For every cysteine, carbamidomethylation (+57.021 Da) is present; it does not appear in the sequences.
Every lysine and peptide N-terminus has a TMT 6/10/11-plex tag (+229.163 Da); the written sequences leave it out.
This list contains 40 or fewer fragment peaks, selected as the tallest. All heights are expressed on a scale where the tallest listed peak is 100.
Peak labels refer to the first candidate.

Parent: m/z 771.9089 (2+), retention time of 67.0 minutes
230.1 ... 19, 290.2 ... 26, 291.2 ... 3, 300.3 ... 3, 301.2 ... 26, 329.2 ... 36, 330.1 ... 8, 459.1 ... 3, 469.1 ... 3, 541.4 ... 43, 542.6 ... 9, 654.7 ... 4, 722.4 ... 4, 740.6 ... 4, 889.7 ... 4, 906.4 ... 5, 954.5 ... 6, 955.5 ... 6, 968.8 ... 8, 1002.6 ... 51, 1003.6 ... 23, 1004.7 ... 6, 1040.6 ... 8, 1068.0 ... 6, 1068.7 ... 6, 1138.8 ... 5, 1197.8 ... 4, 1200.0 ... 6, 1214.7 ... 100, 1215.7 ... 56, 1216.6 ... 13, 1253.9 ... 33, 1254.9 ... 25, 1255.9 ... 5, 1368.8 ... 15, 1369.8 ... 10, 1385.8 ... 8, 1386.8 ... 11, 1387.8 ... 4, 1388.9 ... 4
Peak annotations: y2 = 290.2, a1 = 301.2, b1 = 329.2, y4-NH3 = 459.1, b3 = 541.4, b4 = 654.7, a5 = 740.6, y7 = 889.7, b6 = 954.5, y8 = 1002.6, y8 iso1 = 1003.6, b8 = 1138.8, y10-NH3 = 1197.8, y10 = 1214.7, y10 iso1 = 1215.7, b9 = 1253.9, b9 iso1 = 1254.9, b10 = 1368.8, b10 iso1 = 1369.8
ID: VPDLNWIADDR
Certainty: 0.99
Chemical formula: C66[13C]4H108N17[15N]O21 | Error: -0.6 ppm | Intensity explained: 77% | Cleavages seen: 7 of 10 | Species: Pelagomonas calceolata | Precursor neutral mass: 1541.803 Da | Order not shown by the fragments: P2-D3, N5-W6, I7-A8

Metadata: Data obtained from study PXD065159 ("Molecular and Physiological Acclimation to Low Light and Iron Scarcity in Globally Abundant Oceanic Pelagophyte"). Sample origin: Pelagomonas calceolata. Proteolytic enzyme: trypsin. Fragmentation by CID; spectra measured on LTQ Orbitrap Velos. Low-resolution MS/MS; allow 0.5 m/z on fragment masses.